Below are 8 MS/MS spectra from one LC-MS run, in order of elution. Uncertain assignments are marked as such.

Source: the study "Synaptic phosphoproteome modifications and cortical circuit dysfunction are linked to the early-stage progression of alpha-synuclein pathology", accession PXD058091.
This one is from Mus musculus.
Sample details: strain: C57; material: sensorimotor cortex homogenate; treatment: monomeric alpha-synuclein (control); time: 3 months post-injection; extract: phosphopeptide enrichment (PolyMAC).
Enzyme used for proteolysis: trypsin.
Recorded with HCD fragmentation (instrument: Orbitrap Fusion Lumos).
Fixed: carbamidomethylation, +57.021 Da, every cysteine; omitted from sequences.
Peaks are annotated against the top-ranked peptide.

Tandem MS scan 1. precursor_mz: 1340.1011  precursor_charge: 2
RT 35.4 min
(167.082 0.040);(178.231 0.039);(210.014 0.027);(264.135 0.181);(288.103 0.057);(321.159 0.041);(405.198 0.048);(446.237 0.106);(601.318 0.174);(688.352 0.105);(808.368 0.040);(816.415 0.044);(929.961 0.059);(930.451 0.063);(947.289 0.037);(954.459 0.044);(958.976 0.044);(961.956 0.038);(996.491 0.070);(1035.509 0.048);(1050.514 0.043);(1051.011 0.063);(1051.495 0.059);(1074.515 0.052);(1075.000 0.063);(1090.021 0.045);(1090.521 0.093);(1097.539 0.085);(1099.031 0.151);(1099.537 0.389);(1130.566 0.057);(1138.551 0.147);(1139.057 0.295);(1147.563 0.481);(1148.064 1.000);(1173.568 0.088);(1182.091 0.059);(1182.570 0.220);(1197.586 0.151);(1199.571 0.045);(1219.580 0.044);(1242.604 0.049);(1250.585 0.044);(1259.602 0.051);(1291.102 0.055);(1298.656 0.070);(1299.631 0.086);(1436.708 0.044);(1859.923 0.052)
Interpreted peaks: y3 (405.198) | y5 (601.318) | y6 (688.352) | y7 (816.415) | y10 (1197.586) | y11 (1298.656) | y17^2+ (929.961) | y20^2+ (1050.514) | y21^2+ (1099.031) | y22^2+ (1147.563) | y21-H2O^2+ (1090.021) | y21-NH3^2+ (1090.521) | y22-H2O^2+ (1138.551) | y22-NH3^2+ (1139.057) | y23-H3PO4^2+ (1182.091) | b3-H3PO4 (288.103) | p-H3PO4^2+ (1291.102) | y20^2+ iso1 (1051.011) | y21^2+ iso1 (1099.537) | y22^2+ iso1 (1148.064)
Interpretation: M[Oxidation]AS[Phospho]PPPSGPPSAAHTPFHQSPVEEK
Certainty: highly likely, 90%
Mods: oxidation on M1 and phosphorylation on S3
Precursor error: +1.5 ppm
From protein: Microtubule-associated protein 1A (Map1a, Q9QYR6)
Species: Mus musculus
Precursor neutral mass: 2678.188 Da
Order taken from the database: M1-S3, P6-G8, P9-H14, P16-H18, P21-V22, E23-K25

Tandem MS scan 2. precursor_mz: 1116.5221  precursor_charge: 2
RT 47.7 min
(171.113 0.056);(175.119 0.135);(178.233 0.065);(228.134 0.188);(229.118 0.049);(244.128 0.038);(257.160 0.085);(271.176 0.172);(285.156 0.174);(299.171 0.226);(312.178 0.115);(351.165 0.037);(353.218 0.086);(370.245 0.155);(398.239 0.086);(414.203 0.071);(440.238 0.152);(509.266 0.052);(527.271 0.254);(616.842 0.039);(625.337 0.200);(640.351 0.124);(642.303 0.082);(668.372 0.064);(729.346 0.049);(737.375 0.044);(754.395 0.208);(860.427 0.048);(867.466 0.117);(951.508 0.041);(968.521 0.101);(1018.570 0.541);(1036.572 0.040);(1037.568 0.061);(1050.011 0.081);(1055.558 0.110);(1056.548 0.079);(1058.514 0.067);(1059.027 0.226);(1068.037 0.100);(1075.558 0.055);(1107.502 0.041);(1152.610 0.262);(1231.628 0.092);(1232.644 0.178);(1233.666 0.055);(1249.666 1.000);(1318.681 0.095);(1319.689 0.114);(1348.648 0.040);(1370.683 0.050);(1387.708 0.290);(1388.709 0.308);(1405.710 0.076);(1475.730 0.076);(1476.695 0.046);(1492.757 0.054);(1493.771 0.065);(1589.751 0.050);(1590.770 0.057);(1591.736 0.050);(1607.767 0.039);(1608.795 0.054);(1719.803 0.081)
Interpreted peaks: y1 (175.119) | y2 (312.178) | y4 (440.238) | y5 (527.271) | y6 (640.351) | y7 (754.395) | y9 (968.521) | y10 (1055.558) | y11 (1152.610) | y12 (1249.666) | y12^2+ (625.337) | b2 (171.113) | b3 (228.134) | b4 (299.171) | b5 (398.239) | b7 (642.303) | b8 (729.346) | y7-NH3 (737.375) | y9-NH3 (951.508) | y12-NH3 (1232.644) | y13-H3PO4 (1318.681) | y14-H3PO4 (1405.710) | y15-H3PO4 (1492.757) | b6-H2O (509.266) | a4 (271.176) | a5 (370.245) | p-H2O^2+ (1107.502) | int VE (229.118) | int GGAV (285.156) | y13-H3PO4 iso1 (1319.689) | y15-H3PO4 iso1 (1493.771)
Interpretation: LGGAVEDSSS[Phospho]PPSTLNLSGAHR
Certainty: almost certain, 98%
Mods: phosphorylation on S10
Precursor error: +3.4 ppm
From protein: Caytaxin (Atcay, Q8BHE3)
Species: Mus musculus
Precursor neutral mass: 2231.030 Da
Order taken from the database: L1-G2, E6-D7, S9-S10, T14-L15, G19-A20

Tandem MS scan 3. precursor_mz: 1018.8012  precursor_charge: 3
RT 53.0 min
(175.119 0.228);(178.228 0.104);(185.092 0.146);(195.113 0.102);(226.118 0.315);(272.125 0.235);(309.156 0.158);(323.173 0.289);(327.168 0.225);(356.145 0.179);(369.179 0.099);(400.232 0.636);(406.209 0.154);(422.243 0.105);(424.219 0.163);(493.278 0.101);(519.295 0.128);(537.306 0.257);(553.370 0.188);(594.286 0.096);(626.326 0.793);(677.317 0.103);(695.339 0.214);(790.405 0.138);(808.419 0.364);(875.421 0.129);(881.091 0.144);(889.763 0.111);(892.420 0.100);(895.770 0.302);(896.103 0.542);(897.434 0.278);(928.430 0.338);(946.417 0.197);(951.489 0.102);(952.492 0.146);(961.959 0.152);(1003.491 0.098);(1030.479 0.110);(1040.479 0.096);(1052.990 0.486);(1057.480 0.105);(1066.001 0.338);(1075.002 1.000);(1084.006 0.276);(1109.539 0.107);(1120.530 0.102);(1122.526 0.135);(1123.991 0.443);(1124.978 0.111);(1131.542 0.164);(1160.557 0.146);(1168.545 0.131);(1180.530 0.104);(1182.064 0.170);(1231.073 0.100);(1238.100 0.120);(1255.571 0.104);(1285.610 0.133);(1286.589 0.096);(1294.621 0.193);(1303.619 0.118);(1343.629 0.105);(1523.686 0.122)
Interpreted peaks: y1 (175.119) | y3 (400.232) | y5 (626.326) | y16^2+ (946.417) | y19^2+ (1123.991) | y20^2+ (1180.530) | y21^2+ (1231.073) | y23^2+ (1343.629) | y24^3+ (928.430) | b3 (272.125) | b4 (369.179) | b6 (594.286) | b7 (695.339) | b8 (808.419) | y8-H3PO4 (952.492) | y16-H3PO4^2+ (897.434) | y17-H3PO4^2+ (961.959) | y19-H3PO4^2+ (1075.002) | y20-H3PO4^2+ (1131.542) | y21-H3PO4^2+ (1182.064) | y22-NH3^2+ (1286.589) | y23-H3PO4^2+ (1294.621) | b7-H2O (677.317) | b8-H2O (790.405) | b21-H3PO4^2+ (1122.526) | int SP (185.092) | int PP (195.113) | int PQ (226.118) | int PQT-H2O (309.156) | int PPQ (323.173) | int PQT (327.168) | int PEE (356.145) | int PPQT (424.219) | int PPQTL (537.306)
Interpretation: VGDPPQTLPEEPMEVQGAERT[Phospho]SPEPQR
Certainty: about even, 50%
Other contenders: VGDPPQTLPEEPMEVQGAERTS[Phospho]PEPQR (about even, 40%)
From protein: Large proline-rich protein BAG6 (Bag6, Q9Z1R2)
Species: Mus musculus
Precursor neutral mass: 3053.382 Da

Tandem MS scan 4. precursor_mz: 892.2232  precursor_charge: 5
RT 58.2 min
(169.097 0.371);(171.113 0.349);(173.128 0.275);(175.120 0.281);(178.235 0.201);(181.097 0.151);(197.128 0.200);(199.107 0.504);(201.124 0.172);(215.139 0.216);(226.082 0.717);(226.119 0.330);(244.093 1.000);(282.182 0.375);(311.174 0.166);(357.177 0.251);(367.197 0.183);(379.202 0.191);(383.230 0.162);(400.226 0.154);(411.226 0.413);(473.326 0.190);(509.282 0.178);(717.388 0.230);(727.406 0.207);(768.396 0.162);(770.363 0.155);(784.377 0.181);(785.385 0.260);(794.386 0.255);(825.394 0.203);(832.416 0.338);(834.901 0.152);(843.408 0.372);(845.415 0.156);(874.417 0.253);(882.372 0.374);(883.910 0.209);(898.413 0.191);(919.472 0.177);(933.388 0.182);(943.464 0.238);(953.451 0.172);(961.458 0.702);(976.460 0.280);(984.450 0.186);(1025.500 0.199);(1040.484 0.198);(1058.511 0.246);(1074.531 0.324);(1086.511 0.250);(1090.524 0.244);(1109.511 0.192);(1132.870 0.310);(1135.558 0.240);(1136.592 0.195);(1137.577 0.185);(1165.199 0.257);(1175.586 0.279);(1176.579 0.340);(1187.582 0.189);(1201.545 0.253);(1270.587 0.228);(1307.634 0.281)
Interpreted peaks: y1 (175.120) | y4 (473.326) | y6 (717.388) | y7 (832.416) | y8 (961.458) | y9 (1074.531) | y10 (1175.586) | b2 (244.093) | b3 (357.177) | b11 (1270.587) | y8-H2O (943.464) | b2-H2O (226.082) | b8-H2O (898.413) | b17-H3PO4^2+ (919.472) | b19-H3PO4^2+ (1025.500) | int PAL (282.182) | int PALE (411.226)
Interpretation: ENIPT[Phospho]PALEPQTTVIHNPDGNKESTESSNTTIEDEDVKAR
Certainty: more likely than not, 70%
Precursor neutral mass: 4456.080 Da

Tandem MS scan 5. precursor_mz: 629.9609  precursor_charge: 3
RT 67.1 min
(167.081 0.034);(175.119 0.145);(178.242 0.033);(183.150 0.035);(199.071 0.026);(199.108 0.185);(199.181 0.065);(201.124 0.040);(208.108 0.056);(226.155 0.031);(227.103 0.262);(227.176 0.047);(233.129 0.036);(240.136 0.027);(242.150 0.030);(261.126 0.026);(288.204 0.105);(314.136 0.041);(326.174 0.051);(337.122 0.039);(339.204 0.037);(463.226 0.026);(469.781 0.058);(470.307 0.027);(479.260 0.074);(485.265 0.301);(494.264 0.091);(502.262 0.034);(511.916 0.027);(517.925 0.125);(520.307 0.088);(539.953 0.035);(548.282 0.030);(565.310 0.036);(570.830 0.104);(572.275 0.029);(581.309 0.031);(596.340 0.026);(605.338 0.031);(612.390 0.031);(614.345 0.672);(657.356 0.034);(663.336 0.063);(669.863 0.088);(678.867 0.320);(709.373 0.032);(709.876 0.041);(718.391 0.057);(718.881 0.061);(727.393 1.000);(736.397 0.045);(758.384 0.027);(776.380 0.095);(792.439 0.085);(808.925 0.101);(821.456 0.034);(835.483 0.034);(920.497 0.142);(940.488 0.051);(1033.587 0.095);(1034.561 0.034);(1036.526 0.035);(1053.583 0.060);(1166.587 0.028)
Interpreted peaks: y1 (175.119) | y2 (288.204) | y9 (1036.526) | y12^2+ (663.336) | y14^2+ (776.380) | y14^3+ (517.925) | y15^3+ (572.275) | b2 (337.122) | y4-H3PO4 (470.307) | y9-H3PO4^2+ (469.781) | y10-H3PO4^2+ (520.307) | y11-H3PO4^2+ (570.830) | y12-H3PO4^2+ (614.345) | y13-H3PO4^2+ (678.867) | y14-H3PO4^2+ (727.393) | y15-H3PO4^2+ (808.925) | int PE-CO (199.108) | int PE (227.103) | int PES (314.136)
Interpretation: [Acetyl]-MYPESTTGSPARLS[Phospho]LR
Certainty: about even, 60%
Other contenders: [Acetyl]-MYPESTTGS[Phospho]PARLSLR (less likely, 35%)
From protein: Voltage-gated potassium channel subunit beta-2 (Kcnab2, P62482)
Species: Mus musculus
Precursor neutral mass: 1886.861 Da

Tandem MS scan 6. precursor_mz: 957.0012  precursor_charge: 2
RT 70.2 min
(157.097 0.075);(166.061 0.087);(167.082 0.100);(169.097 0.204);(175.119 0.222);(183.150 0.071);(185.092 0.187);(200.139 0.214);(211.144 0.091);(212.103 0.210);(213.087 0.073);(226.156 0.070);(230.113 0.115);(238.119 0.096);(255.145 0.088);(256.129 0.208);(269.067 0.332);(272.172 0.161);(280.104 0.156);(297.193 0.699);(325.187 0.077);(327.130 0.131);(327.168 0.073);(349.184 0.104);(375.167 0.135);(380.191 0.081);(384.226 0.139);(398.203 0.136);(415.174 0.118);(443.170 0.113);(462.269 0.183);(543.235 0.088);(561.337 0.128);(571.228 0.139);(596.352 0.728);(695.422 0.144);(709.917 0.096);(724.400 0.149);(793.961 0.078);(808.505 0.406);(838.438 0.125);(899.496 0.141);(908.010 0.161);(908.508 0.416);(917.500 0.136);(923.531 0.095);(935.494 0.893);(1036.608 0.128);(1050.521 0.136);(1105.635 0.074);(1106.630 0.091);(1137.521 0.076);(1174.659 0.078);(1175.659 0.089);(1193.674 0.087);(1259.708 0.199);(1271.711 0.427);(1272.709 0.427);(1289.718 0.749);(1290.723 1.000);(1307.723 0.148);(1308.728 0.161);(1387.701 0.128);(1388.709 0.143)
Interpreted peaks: y1 (175.119) | y2 (272.172) | y5 (596.352) | y6 (695.422) | y7 (808.505) | y8 (923.531) | y9 (1036.608) | y12 (1387.701) | b3 (230.113) | b4 (327.168) | b5 (398.203) | y2-NH3 (255.145) | y10-H3PO4 (1105.635) | y12-H3PO4 (1289.718) | b3-H2O (212.103) | b5-H2O (380.191) | p-H3PO4^2+ (908.010) | int ASP-H2O (238.119) | int ASP (256.129) | int PAK (297.193) | int PNL (325.187) | int SPAK (384.226) | y10-H3PO4 iso1 (1106.630) | y12-H3PO4 iso1 (1290.723) | y12 iso1 (1388.709)
Interpretation: AASPAKPSS[Phospho]LDLVPNLPR
Certainty: highly likely, 90%
Other contenders: AASPAKPS[Phospho]SLDLVPNLPR (less likely, 10%)
Mods: phosphorylation on S9
Precursor error: +3.1 ppm
From protein: Synaptopodin (Synpo, Q8CC35)
Species: Mus musculus
Precursor neutral mass: 1911.988 Da
Order taken from the database: A1-S3, P7-S9, P14-L16

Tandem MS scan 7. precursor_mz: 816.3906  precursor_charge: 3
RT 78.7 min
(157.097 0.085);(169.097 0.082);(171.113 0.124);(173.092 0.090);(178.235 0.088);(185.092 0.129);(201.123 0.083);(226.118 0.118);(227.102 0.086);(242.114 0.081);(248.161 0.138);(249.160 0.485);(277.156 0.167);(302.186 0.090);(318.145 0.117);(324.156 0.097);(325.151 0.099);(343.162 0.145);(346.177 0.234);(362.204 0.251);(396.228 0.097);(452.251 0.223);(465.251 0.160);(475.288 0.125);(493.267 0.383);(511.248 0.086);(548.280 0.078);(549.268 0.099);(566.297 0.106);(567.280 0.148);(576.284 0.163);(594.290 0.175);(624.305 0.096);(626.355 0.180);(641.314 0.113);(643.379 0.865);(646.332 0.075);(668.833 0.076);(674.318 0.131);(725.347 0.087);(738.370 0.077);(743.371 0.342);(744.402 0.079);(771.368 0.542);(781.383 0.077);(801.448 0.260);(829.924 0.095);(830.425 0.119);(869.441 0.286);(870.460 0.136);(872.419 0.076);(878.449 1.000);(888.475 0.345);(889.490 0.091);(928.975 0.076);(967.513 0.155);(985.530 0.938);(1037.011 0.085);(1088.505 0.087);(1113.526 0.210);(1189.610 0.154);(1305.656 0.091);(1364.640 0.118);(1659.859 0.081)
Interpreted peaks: y2 (248.161) | y3 (362.204) | y4 (475.288) | y6 (643.379) | y8 (801.448) | y9 (888.475) | y10 (985.530) | y10^2+ (493.267) | y12 (1189.610) | y16^2+ (829.924) | y17^2+ (878.449) | y18^2+ (928.975) | b2 (277.156) | y3-NH3^2+ (173.092) | y6-NH3 (626.355) | y9-H2O (870.460) | y10-H2O (967.513) | y17-H2O^2+ (869.441) | y20-H3PO4^2+ (1037.011) | b3-H3PO4 (346.177) | b5-H3PO4 (594.290) | b12-H3PO4 (1364.640) | a2 (249.160) | int PS-CO (157.097) | int PA (169.097) | int PS (185.092) | int PE (227.102) | int PSG (242.114) | int PPE (324.156) | int PSGT (343.162) | int PALN (396.228) | int PPEK (452.251) | int PSGTPA (511.248) | int PPEKD (567.280) | int PEKDGF (674.318) | y16^2+ iso1 (830.425)
Interpretation: YLS[Phospho]FTPPEKDGFPSGTPALNTK
Certainty: highly likely, 95%
Mods: phosphorylation on S3
Precursor error: +1.7 ppm
From protein: Serine/threonine-protein kinase PAK 2 (Pak2, Q8CIN4)
Species: Mus musculus
Precursor neutral mass: 2446.150 Da
Order taken from the database: Y1-L2, S3-F4, P7-D10, G11-F12, G15-T16, P17-A18, T21-K22

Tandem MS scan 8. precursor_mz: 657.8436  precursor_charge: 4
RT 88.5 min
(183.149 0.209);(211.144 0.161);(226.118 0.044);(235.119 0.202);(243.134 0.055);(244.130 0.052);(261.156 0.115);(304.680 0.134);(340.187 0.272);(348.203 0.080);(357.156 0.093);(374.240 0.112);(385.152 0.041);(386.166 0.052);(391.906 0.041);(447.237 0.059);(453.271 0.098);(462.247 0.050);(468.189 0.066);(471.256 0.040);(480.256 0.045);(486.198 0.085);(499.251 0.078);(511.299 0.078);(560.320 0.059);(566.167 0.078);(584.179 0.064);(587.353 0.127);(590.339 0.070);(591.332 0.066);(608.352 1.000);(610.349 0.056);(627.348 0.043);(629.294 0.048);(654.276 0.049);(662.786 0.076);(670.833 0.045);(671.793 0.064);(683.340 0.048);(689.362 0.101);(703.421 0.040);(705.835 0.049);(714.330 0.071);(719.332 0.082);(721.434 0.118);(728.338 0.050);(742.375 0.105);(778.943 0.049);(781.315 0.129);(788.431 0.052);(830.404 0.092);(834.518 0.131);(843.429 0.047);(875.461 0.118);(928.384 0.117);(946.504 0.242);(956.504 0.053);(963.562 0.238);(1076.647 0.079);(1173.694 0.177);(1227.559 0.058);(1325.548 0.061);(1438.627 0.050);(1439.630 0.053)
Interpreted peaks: y2 (261.156) | y3 (374.240) | y4 (511.299) | y5 (608.352) | y5^2+ (304.680) | y6 (721.434) | y7 (834.518) | y8 (963.562) | y9 (1076.647) | y10 (1173.694) | y10^2+ (587.353) | y10^3+ (391.906) | b12^2+ (671.793) | y2-NH3 (244.130) | y5-NH3 (591.332) | y14-H3PO4^2+ (778.943) | b12-NH3 (1325.548) | b12-H2O^2+ (662.786) | b13-NH3 (1438.627) | b13-H2O^2+ (719.332) | int IP-CO (183.149) | int IP (211.144) | int PH (235.119) | int IE (243.134) | int PIE (340.187) | int IPH (348.203) | int IPIE (453.271) | int PHIN (462.247) | b13-NH3 iso1 (1439.630)
Interpretation: QGSFTIDKPS[Phospho]SNIPIELIPHINK
Certainty: about even, 40%
Other contenders: QGSFTIDKPSS[Phospho]NIPIELIPHINK (less likely, 30%); QGS[Phospho]FTIDKPSSNIPIELIPHINK (less likely, 15%); QGSFT[Phospho]IDKPSSNIPIELIPHINK (less likely, 10%)
From protein: Centrosomal protein of 170 kDa (Cep170, Q6A065)
Species: Mus musculus
Precursor neutral mass: 2627.345 Da